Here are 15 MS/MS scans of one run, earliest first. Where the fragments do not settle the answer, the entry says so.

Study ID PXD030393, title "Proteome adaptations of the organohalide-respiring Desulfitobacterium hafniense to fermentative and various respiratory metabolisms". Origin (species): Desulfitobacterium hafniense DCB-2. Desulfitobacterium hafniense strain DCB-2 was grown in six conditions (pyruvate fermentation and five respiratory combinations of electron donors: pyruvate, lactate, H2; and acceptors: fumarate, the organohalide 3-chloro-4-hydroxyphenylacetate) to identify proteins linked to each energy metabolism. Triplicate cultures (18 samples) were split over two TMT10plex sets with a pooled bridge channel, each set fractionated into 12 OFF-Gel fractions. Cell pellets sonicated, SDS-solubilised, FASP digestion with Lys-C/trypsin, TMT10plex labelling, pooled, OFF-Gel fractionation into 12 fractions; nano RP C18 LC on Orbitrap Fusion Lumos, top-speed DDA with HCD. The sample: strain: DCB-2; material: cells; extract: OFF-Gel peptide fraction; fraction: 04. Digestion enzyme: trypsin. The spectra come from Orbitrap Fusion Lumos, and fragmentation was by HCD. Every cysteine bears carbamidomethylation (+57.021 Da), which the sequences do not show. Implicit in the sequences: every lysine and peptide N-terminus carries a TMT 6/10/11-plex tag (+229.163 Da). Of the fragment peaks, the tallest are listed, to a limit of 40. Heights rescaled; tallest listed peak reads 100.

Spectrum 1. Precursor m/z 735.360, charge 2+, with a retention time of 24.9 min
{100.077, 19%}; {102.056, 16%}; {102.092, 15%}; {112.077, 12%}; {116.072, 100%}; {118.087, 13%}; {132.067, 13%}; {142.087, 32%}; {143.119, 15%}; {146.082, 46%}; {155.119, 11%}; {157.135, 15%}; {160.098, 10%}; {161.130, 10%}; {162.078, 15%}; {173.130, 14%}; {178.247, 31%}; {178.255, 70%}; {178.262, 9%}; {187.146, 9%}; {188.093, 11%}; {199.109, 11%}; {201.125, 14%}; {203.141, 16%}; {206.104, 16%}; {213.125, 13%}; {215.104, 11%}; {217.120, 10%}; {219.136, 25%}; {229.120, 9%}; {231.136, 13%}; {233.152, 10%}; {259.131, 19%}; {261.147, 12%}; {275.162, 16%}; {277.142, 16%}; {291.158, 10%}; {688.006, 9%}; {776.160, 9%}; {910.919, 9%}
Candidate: none found

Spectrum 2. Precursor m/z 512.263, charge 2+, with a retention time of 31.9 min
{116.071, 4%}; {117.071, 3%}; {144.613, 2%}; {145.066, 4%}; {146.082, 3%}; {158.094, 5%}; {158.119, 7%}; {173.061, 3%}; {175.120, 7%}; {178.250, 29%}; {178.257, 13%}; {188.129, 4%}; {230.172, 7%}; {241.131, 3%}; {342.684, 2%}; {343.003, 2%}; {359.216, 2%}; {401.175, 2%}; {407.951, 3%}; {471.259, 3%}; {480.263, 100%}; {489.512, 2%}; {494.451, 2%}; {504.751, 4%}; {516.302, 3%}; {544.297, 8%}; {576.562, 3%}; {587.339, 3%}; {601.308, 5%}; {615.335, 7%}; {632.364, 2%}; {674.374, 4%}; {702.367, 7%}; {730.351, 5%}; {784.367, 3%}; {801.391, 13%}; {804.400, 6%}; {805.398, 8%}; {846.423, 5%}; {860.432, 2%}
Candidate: EGQASM[+15.9949]R
Probability correct: 0.90
Interpreted peaks: prec-CH4SO++ at 480.263, b3 at 544.297, b4 at 615.335, b5 at 702.367, y1 at 175.120, whole tag at 230.172, y1-NH3 at 158.094, y6-CH4SO at 601.308, a5 at 674.374, a3 at 516.302, a4 at 587.339, b1 at 359.216

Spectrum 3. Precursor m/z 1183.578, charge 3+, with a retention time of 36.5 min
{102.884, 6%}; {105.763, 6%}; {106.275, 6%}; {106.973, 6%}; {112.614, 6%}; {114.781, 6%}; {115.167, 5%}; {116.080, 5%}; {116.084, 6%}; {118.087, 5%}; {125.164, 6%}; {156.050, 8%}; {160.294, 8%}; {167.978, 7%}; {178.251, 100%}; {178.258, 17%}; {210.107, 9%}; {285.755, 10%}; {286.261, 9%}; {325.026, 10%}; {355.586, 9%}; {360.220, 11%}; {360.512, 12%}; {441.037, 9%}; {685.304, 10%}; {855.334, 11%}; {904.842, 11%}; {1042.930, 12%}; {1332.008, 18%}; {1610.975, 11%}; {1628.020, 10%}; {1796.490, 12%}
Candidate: none found

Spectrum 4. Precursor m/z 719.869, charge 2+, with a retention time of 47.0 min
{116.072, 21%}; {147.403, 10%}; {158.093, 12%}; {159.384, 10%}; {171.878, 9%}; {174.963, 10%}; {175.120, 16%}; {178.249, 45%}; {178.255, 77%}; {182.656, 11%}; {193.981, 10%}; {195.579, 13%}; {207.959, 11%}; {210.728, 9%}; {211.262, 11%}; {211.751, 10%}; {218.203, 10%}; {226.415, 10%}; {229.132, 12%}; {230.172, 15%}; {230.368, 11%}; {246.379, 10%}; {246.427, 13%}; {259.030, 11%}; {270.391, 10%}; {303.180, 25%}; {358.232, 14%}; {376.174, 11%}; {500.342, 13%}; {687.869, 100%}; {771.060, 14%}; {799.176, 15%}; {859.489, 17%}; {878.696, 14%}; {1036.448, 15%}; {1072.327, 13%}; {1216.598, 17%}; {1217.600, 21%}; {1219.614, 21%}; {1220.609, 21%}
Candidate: unidentified

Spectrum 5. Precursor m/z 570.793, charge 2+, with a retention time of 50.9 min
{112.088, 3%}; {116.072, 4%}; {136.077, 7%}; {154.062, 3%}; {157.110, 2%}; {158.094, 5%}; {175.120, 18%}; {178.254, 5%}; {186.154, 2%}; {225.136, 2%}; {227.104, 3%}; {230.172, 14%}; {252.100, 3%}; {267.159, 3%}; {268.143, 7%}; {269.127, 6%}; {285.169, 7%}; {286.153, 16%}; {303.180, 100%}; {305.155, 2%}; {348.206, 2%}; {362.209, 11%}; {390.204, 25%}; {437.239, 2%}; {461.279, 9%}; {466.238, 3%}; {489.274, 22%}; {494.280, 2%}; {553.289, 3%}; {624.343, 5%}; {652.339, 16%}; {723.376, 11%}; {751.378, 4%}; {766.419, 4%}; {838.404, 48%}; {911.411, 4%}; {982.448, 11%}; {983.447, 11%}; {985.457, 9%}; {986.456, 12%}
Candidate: CVYADQR
Probability correct: 0.99
Interpreted peaks: y2 at 303.180, b5 at 838.404, b1 at 390.204, b2 at 489.274, y1 at 175.120, y2-NH3 at 286.153, b3 at 652.339, whole tag at 230.172, b4 at 723.376, a1 at 362.209, a2 at 461.279, imm(Y) at 136.077, y2-H2O at 285.169, y1-NH3 at 158.094, a3 at 624.343, y6 at 751.378, imm(R-NH3) at 112.088, y1-H2O at 157.110

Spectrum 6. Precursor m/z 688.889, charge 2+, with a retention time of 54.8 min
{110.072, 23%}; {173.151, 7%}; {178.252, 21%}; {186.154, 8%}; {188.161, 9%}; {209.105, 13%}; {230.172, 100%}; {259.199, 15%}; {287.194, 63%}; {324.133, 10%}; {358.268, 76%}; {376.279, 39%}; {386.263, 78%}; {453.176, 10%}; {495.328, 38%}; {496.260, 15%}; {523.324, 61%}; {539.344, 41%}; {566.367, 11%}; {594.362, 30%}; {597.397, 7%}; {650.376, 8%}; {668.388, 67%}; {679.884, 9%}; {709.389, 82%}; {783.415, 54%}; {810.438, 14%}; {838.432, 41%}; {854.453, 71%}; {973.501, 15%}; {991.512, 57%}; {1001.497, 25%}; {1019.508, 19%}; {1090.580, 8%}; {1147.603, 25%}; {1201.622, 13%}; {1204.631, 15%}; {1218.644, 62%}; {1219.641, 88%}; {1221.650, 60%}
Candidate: GVHADEYK
Probability correct: 0.99
Interpreted peaks: whole tag at 230.172, b5 at 709.389, b2 at 386.263, a2 at 358.268, y5 at 854.453, y3 at 668.388, b1 at 287.194, b3 at 523.324, y6 at 991.512, y4 at 783.415, y2 at 539.344, b6 at 838.432, y1 at 376.279, a3 at 495.328, b4 at 594.362, b7 at 1001.497, imm(H) at 110.072, y6-H2O at 973.501, a1 at 259.199, y6++ at 496.260, a6 at 810.438, internal HA at 209.105, a4 at 566.367, internal HAD at 324.133, internal HADE at 453.176, prec-H2O++ at 679.884, y7 at 1090.580, y3-H2O at 650.376

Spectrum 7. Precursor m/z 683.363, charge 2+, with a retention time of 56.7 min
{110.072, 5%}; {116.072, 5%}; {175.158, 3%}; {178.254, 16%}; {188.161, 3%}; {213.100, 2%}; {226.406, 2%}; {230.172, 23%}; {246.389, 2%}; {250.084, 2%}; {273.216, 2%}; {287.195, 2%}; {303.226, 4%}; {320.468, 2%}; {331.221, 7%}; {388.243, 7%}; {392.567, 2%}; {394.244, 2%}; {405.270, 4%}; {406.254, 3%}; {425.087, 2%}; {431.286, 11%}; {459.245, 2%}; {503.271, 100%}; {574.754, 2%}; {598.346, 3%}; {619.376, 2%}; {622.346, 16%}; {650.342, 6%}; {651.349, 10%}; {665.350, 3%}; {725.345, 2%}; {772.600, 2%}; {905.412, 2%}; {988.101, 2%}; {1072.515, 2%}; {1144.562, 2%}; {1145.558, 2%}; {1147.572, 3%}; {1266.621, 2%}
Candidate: not identified

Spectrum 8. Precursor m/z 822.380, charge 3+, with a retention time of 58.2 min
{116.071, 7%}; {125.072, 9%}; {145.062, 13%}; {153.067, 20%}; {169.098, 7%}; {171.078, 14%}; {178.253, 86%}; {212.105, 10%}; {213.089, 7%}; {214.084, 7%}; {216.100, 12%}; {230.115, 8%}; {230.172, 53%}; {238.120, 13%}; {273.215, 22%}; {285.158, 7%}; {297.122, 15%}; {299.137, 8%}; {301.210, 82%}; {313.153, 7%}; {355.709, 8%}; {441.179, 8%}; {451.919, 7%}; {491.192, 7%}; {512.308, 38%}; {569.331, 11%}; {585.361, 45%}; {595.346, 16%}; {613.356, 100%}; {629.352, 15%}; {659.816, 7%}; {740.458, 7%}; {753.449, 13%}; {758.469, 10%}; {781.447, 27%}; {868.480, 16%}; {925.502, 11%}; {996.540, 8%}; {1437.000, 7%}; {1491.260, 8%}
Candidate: no peptide assigned

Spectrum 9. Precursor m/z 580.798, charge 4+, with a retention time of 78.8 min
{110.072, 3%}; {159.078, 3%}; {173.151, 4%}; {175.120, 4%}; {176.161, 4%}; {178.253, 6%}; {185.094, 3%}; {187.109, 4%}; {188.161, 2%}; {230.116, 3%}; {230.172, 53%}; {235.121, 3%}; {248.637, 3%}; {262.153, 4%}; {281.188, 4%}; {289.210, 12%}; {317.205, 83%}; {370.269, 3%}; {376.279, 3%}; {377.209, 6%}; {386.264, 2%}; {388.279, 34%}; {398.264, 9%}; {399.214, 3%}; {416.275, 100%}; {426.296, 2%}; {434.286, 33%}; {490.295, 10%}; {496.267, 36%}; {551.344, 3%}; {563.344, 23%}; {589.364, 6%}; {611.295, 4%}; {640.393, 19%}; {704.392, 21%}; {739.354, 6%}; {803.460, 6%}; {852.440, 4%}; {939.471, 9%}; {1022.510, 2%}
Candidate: M[+15.9949]LVDVTTGATM[+15.9949]SLQDPHSR
Probability correct: 0.99
Interpreted peaks: whole tag at 230.172, y4 at 496.267, b4 at 704.392, b4-CH4SO at 640.393, b2 at 490.295, y8 at 939.471, b1 at 377.209, b5 at 803.460, b3 at 589.364, y6 at 739.354, y5 at 611.295, y2 at 262.153, y1 at 175.120, y7 at 852.440, y4++ at 248.637, y3 at 399.214, imm(H) at 110.072, internal TGA at 230.116, y9-CH4SO at 1022.510, b2-CH4SO at 426.296

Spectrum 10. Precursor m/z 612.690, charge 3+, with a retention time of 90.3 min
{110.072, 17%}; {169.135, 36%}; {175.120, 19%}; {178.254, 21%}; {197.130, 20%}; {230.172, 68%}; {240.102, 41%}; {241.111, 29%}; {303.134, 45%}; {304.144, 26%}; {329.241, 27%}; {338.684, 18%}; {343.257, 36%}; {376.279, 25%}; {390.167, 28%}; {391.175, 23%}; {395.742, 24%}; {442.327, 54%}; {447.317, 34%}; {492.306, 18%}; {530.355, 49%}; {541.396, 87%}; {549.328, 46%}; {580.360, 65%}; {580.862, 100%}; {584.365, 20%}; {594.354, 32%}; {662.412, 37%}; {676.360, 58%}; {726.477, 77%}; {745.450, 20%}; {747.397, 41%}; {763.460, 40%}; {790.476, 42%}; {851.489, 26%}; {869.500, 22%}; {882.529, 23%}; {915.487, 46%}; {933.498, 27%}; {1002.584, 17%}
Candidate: GIM[+15.9949]EAVSIPVM[+15.9949]AK
Probability correct: 0.98
Interpreted peaks: y5-CH4SO at 726.477, whole tag at 230.172, b4 at 676.360, y3-CH4SO at 530.355, b7-H2O at 915.487, y5 at 790.476, b5 at 747.397, y2 at 447.317, y3 at 594.354, b7 at 933.498, y1 at 376.279, y5++ at 395.742, b7-CH4SO at 869.500

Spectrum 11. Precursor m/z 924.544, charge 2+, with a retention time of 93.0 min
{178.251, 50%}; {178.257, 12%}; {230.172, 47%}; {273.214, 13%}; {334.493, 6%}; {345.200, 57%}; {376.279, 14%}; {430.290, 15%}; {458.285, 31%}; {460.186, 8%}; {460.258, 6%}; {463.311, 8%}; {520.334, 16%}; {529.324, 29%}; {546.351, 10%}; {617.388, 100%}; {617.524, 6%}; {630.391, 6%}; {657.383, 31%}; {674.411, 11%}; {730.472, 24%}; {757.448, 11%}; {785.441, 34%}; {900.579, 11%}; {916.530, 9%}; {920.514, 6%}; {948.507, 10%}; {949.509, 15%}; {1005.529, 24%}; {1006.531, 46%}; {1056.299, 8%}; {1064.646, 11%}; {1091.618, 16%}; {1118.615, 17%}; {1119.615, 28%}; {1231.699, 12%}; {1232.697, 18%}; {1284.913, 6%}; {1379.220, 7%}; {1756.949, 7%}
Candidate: DLAQQYGILPGSK
Probability correct: 0.99
Interpreted peaks: y4 at 617.388, b1 at 345.200, whole tag at 230.172, b5 at 785.441, b4 at 657.383, b2 at 458.285, b3 at 529.324, y5 at 730.472, b7 at 1005.529, b9 M+1 at 1232.697, b8 at 1118.615, y3 at 520.334, a2 at 430.290, y1 at 376.279, b9 at 1231.699, y7 at 900.579, a5 at 757.448, b6 at 948.507, y2 at 463.311, a6 at 920.514

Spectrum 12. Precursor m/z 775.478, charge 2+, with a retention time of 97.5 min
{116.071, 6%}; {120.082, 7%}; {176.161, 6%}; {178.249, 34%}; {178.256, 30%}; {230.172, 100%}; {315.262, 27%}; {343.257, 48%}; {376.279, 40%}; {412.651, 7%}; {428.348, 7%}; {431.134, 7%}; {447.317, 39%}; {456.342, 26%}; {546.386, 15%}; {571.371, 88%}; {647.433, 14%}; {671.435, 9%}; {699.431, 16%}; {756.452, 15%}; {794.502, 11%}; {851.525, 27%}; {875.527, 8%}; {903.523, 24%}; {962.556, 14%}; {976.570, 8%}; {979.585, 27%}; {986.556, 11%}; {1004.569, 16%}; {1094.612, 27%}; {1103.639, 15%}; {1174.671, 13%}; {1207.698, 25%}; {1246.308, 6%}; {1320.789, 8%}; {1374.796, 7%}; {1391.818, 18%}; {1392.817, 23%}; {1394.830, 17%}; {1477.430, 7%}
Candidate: LLDQGFTVAK
Probability correct: 0.99
Interpreted peaks: whole tag at 230.172, b3 at 571.371, b1 at 343.257, y1 at 376.279, y2 at 447.317, y6 at 851.525, y7 at 979.585, a1 at 315.262, y8 at 1094.612, b2 at 456.342, y9 at 1207.698, b6 at 903.523, b4 at 699.431, b7 at 1004.569, b5 at 756.452, b8 at 1103.639, y3 at 546.386, y7-NH3 at 962.556, y4 at 647.433, b9 at 1174.671, b7-H2O at 986.556, y5 at 794.502, a4 at 671.435, a6 at 875.527, a7 at 976.570, imm(F) at 120.082, a2 at 428.348

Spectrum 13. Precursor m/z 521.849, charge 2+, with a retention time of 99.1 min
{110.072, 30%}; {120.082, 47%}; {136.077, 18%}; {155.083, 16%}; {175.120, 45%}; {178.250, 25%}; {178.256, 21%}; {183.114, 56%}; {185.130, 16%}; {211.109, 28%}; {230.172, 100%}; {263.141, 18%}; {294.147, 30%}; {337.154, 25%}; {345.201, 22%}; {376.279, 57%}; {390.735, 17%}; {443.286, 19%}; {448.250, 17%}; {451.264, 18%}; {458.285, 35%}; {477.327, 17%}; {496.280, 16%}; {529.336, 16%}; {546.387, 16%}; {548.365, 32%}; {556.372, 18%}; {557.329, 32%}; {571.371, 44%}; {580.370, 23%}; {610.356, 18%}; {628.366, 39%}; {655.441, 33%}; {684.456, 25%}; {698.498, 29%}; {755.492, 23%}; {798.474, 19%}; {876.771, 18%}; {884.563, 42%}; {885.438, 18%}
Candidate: DLILALR
Probability correct: 0.80
Alternatives: anything else (confidence 0.20)
Interpreted peaks: whole tag at 230.172, y1 at 175.120, b3 at 571.371, b2 at 458.285, y6 at 698.498, b4 at 684.456, b5 at 755.492, b1 at 345.201

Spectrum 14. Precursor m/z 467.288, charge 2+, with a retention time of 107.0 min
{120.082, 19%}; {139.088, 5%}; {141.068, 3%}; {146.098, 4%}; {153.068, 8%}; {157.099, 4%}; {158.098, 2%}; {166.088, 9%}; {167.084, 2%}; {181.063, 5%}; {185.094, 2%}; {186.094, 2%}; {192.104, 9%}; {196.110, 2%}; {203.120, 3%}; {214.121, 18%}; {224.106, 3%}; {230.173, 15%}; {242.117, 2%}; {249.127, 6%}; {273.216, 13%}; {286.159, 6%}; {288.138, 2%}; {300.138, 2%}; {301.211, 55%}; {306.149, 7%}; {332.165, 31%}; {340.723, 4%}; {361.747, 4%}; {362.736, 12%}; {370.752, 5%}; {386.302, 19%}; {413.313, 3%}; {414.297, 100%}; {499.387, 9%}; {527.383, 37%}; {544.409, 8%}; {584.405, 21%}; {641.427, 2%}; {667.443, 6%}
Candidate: no reliable match

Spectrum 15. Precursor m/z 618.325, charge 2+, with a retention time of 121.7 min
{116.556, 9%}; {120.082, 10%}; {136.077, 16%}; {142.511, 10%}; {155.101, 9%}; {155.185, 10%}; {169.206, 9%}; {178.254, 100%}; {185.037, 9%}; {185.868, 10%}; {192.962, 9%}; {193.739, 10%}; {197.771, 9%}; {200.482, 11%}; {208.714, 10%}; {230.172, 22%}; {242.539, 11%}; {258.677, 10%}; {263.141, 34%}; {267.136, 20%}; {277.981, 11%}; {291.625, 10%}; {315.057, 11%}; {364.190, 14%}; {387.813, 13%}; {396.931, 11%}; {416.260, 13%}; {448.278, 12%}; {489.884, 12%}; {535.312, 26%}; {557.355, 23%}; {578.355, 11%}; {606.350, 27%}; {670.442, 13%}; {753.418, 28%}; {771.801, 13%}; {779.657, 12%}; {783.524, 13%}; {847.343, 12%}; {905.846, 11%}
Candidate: none found